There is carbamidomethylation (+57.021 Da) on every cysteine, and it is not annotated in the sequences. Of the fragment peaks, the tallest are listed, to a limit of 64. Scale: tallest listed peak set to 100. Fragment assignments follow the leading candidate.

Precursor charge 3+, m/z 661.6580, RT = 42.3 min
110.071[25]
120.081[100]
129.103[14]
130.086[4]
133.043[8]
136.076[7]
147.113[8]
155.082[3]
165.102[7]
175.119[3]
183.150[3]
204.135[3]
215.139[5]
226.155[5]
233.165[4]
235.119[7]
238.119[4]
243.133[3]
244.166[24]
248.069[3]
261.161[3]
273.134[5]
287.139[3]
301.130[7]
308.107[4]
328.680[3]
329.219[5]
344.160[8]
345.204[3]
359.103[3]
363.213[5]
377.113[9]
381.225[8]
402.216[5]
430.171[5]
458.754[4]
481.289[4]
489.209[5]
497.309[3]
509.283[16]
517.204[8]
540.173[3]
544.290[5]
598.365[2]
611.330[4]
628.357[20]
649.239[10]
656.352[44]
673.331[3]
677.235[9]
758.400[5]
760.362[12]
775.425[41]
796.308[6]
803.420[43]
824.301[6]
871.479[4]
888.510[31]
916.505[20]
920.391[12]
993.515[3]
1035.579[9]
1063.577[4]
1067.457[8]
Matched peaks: 120.081 (imm F), 656.352 (b6), 803.420 (b7), 775.425 (a7), 888.510 (a8), 110.071 (imm H), 244.166 (y2), 916.505 (b8), 628.357 (a6), 509.283 (b5), 129.103 (y1-H2O), 760.362 (y6), 920.391 (y7), 1035.579 (a9), 377.113 (int(CSE)), 381.225 (y3), 1067.457 (y8), 133.043 (imm C(cam)), 147.113 (y1), 517.204 (int(SEYH)), 136.076 (imm Y), 235.119 (int(HP)), 301.130 (int(YH)), 273.134 (int(YH-CO)), 544.290 (y4), 226.155 (y2-H2O), 430.171 (int(EYH)), 363.213 (y3-H2O), 402.216 (b7²⁺), 233.165 (int(FL-CO)), 130.086 (y1-NH3), 481.289 (a5), 1063.577 (b9), 308.107 (int(FC)), 458.754 (b8²⁺), 359.103 (int(CSE-H2O)), 673.331 (y5), 540.173 (int(CSEY)), 248.069 (int(CS)), 261.161 (int(FL)), 328.680 (b6²⁺)
Top hit: RPPSAFFLFCSEYHPK
Confidence: very strong, 99%
Formula: C94H131N23O23S | Theoretical neutral mass: 1981.9509 Da | Cleavages seen: 11 of 15 | Measured neutral mass: 1981.952 Da

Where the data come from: Sample conditions: run type: standard. How were the ions fragmented? By HCD. The peptides are synthetic standards.